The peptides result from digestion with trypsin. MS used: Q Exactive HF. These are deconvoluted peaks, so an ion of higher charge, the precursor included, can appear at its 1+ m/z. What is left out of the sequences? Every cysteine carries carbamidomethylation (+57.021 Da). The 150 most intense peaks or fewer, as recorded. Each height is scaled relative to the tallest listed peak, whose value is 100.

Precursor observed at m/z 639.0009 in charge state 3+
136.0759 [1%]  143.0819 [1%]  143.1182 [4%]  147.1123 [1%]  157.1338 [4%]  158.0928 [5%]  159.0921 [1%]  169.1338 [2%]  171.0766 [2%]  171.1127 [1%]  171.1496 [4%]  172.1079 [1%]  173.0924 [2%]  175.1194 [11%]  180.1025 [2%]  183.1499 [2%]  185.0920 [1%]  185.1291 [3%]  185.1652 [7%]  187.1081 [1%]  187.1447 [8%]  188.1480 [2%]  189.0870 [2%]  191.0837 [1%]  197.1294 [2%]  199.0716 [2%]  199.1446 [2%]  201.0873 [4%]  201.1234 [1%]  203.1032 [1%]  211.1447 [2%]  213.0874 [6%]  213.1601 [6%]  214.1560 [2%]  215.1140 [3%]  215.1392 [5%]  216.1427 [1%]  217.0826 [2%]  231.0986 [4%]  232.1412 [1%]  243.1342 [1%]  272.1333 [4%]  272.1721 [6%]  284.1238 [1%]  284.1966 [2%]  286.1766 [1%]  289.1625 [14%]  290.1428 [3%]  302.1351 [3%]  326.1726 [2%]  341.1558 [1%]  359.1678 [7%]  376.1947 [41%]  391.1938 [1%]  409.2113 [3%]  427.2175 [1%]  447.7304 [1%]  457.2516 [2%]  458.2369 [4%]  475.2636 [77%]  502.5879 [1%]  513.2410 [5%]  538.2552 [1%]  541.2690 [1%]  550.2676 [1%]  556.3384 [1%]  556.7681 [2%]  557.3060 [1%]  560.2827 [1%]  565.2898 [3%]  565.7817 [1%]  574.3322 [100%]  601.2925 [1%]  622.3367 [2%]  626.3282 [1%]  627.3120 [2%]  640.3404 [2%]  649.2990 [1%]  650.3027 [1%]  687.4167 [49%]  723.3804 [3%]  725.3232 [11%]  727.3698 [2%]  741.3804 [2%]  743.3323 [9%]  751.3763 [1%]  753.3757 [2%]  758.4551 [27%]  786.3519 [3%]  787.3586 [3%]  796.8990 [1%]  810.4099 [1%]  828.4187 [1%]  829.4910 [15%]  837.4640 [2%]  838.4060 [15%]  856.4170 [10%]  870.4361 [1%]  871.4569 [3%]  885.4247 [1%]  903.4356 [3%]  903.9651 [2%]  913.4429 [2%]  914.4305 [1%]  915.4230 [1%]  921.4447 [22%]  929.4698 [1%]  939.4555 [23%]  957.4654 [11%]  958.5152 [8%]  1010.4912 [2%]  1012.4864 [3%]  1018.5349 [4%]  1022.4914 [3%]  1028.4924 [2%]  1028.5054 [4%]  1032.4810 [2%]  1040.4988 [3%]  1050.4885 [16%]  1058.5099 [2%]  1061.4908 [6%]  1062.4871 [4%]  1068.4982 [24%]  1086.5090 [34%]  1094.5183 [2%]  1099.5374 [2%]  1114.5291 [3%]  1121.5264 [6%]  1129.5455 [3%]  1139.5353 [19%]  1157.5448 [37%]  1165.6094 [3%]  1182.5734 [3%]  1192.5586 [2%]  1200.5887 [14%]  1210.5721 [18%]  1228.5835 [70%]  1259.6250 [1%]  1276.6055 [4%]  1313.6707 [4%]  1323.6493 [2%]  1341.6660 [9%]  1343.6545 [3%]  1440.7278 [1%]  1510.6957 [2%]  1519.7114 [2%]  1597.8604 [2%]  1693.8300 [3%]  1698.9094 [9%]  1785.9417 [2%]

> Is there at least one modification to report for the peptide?
Modifications to report: none.

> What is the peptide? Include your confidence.
ESTGRPDLTEAAIVVSGGR
Probability: 0.99

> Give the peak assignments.
175.1194 y1; 232.1412 y2; 289.1625 y3; 376.1947 y4; 475.2636 y5; 574.3322 y6; 687.4167 y7; 758.4551 y8; 829.4910 y9; 1597.8604 y16; 1698.9094 y17; 1785.9417 y18; 217.0826 b2; 743.3323 b7; 856.4170 b8; 957.4654 b9; 1086.5090 b10; 1157.5448 b11; 1228.5835 b12; 1341.6660 b13; 1440.7278 b14; 158.0928 y1-17; 215.1140 y2-17; 272.1333 y3-17; 359.1678 y4-17; 457.2516 y5-18; 458.2369 y5-17; 557.3060 y6-17; 199.0716 b2-18; 513.2410 b5-18; 725.3232 b7-18; 838.4060 b8-18; 939.4555 b9-18; 1068.4982 b10-18; 1139.5353 b11-18; 1210.5721 b12-18; 1323.6493 b13-18; 189.0870 a2; 828.4187 a8; 929.4698 a9; 1058.5099 a10; 1129.5455 a11; 1200.5887 a12; 1313.6707 a13; 143.0819 internal AA; 157.1338 internal AI-28; 171.1496 internal VV-28; 173.0924 internal EA-28; 185.0920 internal PD-28; 185.1291 internal AI; 185.1652 internal IV-28; 187.1081 internal VS; 187.1447 internal LT-28; 197.1294 internal LT-18; 199.1446 internal VV; 201.0873 internal EA; 203.1032 internal TE-28; 213.0874 internal PD; 213.1601 internal IV; 215.1392 internal LT; 231.0986 internal TE; 284.1238 internal TEA-18; 284.1966 internal AIV; 286.1766 internal VVS; 302.1351 internal TEA; 326.1726 internal PDL; 427.2175 internal PDLT; 188.1480 internal LT-28 M+1; 216.1427 internal LT M+1

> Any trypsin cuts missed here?
Count: 0.

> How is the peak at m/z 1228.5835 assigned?
The m/z 1228.5835 peak is b12, meaning the first 12 residues (ESTGRPDLTEAA), charge 1+.